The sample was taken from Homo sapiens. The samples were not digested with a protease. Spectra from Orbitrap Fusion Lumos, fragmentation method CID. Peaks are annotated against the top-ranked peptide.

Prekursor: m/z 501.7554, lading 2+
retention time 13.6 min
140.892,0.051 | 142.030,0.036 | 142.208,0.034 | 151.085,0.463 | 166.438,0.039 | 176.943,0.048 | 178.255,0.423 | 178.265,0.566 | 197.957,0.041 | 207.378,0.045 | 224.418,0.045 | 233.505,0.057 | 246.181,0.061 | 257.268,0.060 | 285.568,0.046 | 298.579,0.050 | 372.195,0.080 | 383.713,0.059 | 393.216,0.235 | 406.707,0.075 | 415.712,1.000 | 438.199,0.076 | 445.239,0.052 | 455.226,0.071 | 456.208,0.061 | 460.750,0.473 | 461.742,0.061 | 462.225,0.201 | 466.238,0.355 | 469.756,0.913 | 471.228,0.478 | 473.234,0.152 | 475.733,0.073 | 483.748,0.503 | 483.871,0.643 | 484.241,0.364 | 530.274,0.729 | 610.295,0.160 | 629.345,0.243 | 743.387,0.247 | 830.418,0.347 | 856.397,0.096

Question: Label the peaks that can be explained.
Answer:
- y(2)+, 246.181
- y(6)++, 372.195
- y(7)-CH4SO++, 383.713
- y(3)+, 393.216
- y(7)-H2O++, 406.707
- y(7)++, 415.712
- a(5)+, 445.239
- b(5)-H2O+, 455.226
- b(5)-NH3+, 456.208
- y(8)++, 466.238
- prec-CH4SO++, 469.756
- b(5)+, 473.234
- y(4)+, 530.274
- b(6)+, 610.295
- y(5)+, 629.345
- y(6)+, 743.387
- y(7)+, 830.418
- b(8)+, 856.397

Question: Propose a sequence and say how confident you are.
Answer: ATSNVHM(+15.99)VK (high)